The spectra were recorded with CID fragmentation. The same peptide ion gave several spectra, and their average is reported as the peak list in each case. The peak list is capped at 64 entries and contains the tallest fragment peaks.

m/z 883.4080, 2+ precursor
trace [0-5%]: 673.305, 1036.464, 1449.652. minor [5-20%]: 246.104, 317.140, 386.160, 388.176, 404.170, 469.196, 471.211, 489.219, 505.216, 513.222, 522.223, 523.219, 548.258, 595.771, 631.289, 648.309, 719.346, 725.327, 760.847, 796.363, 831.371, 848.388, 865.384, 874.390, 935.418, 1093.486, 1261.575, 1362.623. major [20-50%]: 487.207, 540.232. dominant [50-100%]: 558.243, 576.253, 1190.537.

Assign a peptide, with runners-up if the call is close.
SSAASTAPGTSEAATEAEK
Match probability: 0.99
Other contenders: n/a

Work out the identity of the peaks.
* 246.104 = b3
* 317.140 = b4
* 386.160 = b5-H2O
* 404.170 = b5
* 487.207 = b6-H2O
* 505.216 = b6
* 548.258 = a7
* 558.243 = b7-H2O
* 576.253 = b7
* 595.771 = y12(2+)
* 631.289 = y13(2+)
* 648.309 = y6
* 673.305 = b8
* 719.346 = y7
* 725.327 = y15(2+)
* 760.847 = y16(2+)
* 796.363 = y17(2+)
* 831.371 = b10
* 848.388 = y8
* 874.390 = p-H2O(2+)
* 935.418 = y9
* 1036.464 = y10
* 1093.486 = y11
* 1190.537 = y12
* 1261.575 = y13
* 1362.623 = y14
* 1449.652 = y15

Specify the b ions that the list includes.
b3, b4, b5, b6, b7, b8 and b10.

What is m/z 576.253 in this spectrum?
m/z 576.253 represents b7, namely the first 7 residues (SSAASTA), charge 1+.

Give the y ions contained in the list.
y6, y7, y8, y9, y10, y11, y12, y13, y14, y15, y16 and y17.